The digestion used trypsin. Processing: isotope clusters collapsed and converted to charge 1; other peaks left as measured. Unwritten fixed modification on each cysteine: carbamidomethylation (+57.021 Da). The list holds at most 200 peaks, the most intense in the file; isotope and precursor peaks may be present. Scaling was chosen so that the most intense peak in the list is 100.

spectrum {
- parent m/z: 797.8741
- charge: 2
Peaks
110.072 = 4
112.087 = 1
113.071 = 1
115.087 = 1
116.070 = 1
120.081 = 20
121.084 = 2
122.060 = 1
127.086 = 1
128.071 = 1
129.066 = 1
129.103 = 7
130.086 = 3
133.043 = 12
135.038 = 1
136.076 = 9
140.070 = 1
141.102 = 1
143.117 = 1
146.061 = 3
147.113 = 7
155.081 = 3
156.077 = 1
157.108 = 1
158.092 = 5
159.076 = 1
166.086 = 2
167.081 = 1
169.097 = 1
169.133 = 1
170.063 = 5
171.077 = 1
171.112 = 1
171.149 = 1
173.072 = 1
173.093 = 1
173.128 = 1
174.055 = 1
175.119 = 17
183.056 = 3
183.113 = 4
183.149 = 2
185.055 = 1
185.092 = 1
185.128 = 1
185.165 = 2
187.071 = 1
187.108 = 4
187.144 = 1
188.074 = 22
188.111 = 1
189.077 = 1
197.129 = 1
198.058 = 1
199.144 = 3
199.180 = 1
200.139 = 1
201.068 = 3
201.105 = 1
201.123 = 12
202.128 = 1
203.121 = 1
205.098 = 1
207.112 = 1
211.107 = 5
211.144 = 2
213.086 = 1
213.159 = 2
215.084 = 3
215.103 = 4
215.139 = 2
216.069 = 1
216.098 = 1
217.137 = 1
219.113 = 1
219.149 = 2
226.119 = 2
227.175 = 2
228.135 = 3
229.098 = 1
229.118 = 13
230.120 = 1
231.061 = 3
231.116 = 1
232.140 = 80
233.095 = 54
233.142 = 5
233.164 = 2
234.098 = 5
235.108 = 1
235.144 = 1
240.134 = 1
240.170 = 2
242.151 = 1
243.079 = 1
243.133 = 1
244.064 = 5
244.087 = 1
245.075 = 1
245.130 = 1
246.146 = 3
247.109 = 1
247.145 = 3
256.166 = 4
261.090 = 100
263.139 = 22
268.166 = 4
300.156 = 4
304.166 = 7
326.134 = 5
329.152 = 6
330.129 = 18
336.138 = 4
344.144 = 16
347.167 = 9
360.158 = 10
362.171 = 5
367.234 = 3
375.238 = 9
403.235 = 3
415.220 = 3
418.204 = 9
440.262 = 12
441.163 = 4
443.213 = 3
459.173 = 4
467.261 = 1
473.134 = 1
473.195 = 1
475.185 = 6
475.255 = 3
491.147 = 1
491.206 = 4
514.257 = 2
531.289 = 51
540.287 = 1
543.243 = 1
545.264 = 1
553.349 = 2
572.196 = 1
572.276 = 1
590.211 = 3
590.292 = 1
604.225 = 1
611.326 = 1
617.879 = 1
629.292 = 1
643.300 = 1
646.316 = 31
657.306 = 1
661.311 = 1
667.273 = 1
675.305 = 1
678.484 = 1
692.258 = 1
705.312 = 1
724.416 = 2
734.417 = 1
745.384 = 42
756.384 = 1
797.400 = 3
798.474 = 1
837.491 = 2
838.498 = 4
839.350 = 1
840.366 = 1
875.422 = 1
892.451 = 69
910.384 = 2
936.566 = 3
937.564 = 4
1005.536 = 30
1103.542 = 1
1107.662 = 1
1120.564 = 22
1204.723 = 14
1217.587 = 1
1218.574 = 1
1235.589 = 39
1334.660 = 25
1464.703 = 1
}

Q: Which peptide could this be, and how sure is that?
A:
- MEVDDLFVDLADGR - firm

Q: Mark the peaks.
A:
112.087: immonium R-NH3
120.081: immonium F
121.084: immonium F isotope
157.108: y1-H2O
158.092: y1-NH3
159.076: internal AD-CO
175.119: y1
185.128: internal LA
187.071: internal AD
187.108: internal VD-CO
188.111: internal VD-CO isotope
201.123: internal EV-CO
202.128: internal EV-CO isotope
211.107: internal EV-H2O
215.103: internal VD
219.149: internal FV-CO
229.118: internal EV
230.120: internal EV isotope
231.061: internal DD
232.140: y2
233.095: a2
233.142: y2 isotope
234.098: a2 isotope
243.079: b2-H2O
247.145: internal FV
261.090: b2
300.156: internal DLA
326.134: internal EVD-H2O
330.129: internal VDD
344.144: internal EVD
347.167: y3
360.158: b3
362.171: internal FVD
418.204: y4
443.213: internal VDDL
459.173: internal EVDD
475.185: b4
475.255: internal DLFV
514.257: y5-NH3
531.289: y5
572.196: b5-H2O
590.211: b5
629.292: y6-NH3
646.316: y6
745.384: y7
875.422: y8-NH3
892.451: y8
1005.536: y9
1103.542: y10-NH3
1120.564: y10
1217.587: y11-H2O
1218.574: y11-NH3
1235.589: y11
1334.660: y12

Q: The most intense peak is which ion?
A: The annotation at m/z 261.090 is b2, which stands for the first 2 residues (ME), charge 1+.

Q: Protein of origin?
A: Spectrin beta chain, non-erythrocytic 1 (LOC118278469, A0A9R0E5Y1, Spodoptera frugiperda), residues 83 to 96 (not unique: other genes encoding it, 2).